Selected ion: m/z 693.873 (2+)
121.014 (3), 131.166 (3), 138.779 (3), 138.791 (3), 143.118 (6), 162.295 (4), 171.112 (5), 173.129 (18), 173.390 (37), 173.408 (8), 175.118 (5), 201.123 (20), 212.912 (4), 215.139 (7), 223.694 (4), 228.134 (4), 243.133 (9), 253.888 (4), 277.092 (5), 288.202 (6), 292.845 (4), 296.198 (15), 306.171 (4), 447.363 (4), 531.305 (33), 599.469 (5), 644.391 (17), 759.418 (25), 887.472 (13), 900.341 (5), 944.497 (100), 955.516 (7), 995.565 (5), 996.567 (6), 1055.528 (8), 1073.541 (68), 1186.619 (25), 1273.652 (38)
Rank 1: ISLEGQDIGWLR
Probability correct: 99%
Molecular formula: C62H99N17O19; Calculated monoisotopic mass: 1385.7303 Da; Backbone bonds with an ion: 10 of 11; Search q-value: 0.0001; Source protein: TIGR04255 family protein (FEAC_19840, A0A0D8FTJ7); Location: 196-207; Protein's organism: Ferrimicrobium acidiphilum
Peak annotations: 944.497 is y8; 1073.541 is y9; 1273.652 is y11; 531.305 is y4; 1186.619 is y10; 759.418 is y6; 201.123 is b2; 173.129 is a2; 644.391 is y5; 296.198 is b3-H2O; 887.472 is y7; 243.133 is internal-LE; 1055.528 is y9-H2O; 215.139 is internal-LE-CO; 288.202 is y2; 143.118 is internal-IG-CO; 171.112 is internal-IG; 175.118 is y1

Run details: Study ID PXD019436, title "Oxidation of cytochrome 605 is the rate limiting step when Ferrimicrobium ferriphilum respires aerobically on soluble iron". The sample under study is from Ferrimicrobium acidiphilum DSM 19497. Sample conditions: run type: fraction series; strain: DSM 19497; material: cells; fraction: basic reverse phase fraction 11. Protein digestion was performed with trypsin. Fragmentation: HCD; instrument: Orbitrap Fusion.